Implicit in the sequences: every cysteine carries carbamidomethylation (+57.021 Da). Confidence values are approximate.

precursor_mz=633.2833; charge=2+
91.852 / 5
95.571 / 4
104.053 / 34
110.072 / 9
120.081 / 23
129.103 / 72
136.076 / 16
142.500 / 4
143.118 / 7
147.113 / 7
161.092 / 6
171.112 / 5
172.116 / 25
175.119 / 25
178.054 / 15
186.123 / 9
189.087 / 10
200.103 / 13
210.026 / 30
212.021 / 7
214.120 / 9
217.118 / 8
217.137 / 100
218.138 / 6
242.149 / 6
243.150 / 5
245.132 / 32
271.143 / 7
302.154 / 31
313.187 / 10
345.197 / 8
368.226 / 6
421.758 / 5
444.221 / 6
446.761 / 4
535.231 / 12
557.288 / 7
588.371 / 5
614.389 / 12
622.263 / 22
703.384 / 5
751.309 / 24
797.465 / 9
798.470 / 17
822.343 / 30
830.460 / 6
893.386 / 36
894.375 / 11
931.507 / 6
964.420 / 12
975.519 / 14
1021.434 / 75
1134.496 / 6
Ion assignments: 175.119 y1 +R; 535.231 y5; 622.263 y6 +S; 751.309 y7 +E; 822.343 y8 +A; 893.386 y9 +A; 964.420 y10 +A; 1021.434 y11 +G; 245.132 b2 +ML; 302.154 b3 +G; 217.137 a2; 143.118 int. LG-CO; 171.112 int. LG; 200.103 int. GAA; 214.120 int. AAA; 242.149 int. LGA; 271.143 int. GAAA; 313.187 int. LGAA; 104.053 M immonium; 218.138 a2 13C
Peptide call: MLGAAAESGMGDR (99%)
Modifications: none
Chemical formula: C49H84N16O19S2
Theoretical neutral mass: 1264.5540 Da
Matched intensity: 57%
From protein: Dehydrogenase-like protein (LtaPh_2510800, A0A640KNF0)
Position in protein: 303-315
Residues the ladder does not order: M1-L2, G9-D12

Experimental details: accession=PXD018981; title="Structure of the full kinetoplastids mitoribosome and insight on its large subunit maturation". Organisms in this study: Leishmania tarentolae and Trypanosoma cruzi cruzi. The peptides result from digestion with trypsin. Which instrument? Q Exactive.